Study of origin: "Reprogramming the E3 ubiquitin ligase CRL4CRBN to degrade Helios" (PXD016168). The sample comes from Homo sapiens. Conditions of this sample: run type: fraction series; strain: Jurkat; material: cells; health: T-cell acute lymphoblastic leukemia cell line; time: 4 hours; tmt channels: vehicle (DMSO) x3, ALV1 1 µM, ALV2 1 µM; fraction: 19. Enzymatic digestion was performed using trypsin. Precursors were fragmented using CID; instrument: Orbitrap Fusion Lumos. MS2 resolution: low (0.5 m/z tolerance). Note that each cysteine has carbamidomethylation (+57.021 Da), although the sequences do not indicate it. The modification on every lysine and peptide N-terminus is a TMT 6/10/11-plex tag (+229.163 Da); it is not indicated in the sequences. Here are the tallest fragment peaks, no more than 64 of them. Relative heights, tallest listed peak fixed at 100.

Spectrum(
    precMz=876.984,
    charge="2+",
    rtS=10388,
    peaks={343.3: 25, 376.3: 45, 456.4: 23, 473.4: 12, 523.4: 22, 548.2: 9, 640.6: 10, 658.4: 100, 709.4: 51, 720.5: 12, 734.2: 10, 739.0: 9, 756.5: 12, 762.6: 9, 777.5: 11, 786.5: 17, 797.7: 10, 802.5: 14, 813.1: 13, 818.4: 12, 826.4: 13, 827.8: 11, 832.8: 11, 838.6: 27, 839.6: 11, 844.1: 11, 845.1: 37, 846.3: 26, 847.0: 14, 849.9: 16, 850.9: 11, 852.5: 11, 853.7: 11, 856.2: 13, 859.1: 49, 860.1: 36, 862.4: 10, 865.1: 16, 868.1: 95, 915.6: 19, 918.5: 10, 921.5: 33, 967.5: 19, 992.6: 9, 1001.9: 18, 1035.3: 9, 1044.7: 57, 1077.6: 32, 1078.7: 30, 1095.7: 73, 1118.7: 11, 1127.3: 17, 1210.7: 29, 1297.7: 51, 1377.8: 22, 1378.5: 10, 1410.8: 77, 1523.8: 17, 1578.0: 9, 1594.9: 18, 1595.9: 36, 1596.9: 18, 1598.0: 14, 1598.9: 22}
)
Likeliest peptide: ILSN(deam)QEEWFK
Confidence: confident, 99%
Modified residues: deamidation on N4
Molecular formula: C76[13C]8H127N15[15N]2O23
Intensity explained: 50%
Bond coverage: 9 of 9
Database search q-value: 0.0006
Source protein: GRB2-related adapter protein 2 (GRAP2, O75791)
Location: 27-36
Protein's organism: Homo sapiens
Order not shown by the fragments: none
Peak assignments: [(343.3, "b(1)"), (376.3, "y(1)"), (456.4, "b(2)"), (523.4, "y(2)"), (658.4, "b(4)"), (709.4, "y(3)"), (786.5, "b(5)"), (838.6, "y(4)"), (839.6, "y(4) iso1"), (868.1, "precursor-H2O(2+)"), (915.6, "b(6)"), (967.5, "y(5)"), (1044.7, "b(7)"), (1095.7, "y(6)"), (1210.7, "y(7)"), (1297.7, "y(8)"), (1377.8, "b(9)"), (1410.8, "y(9)")]